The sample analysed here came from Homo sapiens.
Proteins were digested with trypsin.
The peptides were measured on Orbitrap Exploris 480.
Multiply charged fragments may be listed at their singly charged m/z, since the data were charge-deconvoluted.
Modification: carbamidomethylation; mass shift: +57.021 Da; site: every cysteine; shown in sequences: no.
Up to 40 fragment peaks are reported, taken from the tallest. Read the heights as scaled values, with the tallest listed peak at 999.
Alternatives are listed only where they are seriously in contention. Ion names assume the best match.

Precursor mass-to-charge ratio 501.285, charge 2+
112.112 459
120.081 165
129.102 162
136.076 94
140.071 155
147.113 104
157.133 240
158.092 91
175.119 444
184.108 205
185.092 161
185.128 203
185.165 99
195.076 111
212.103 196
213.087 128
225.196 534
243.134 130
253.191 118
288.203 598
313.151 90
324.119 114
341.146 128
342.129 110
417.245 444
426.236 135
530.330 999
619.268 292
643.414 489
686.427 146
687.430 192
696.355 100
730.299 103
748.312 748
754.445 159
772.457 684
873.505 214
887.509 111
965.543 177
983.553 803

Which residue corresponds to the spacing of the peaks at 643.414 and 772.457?
The distance between the peaks is 129.043, which fits the residue mass of glutamate (E), 129.043.

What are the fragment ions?
530.330 y(4), 772.457 y(6), 288.203 y(2), 643.414 y(5), 417.245 y(3), 175.119 y(1), 873.505 y(7), 212.103 b(2)-H2O, 754.445 y(6)-H2O, 243.134 int(EI), 213.087 b(2)-NH3, 341.146 b(3)-H2O, 342.129 b(3)-NH3, 696.355 b(6)-H2O, 158.092 y(1)-NH3

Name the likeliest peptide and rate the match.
{"QTEIIELR": "near certain"}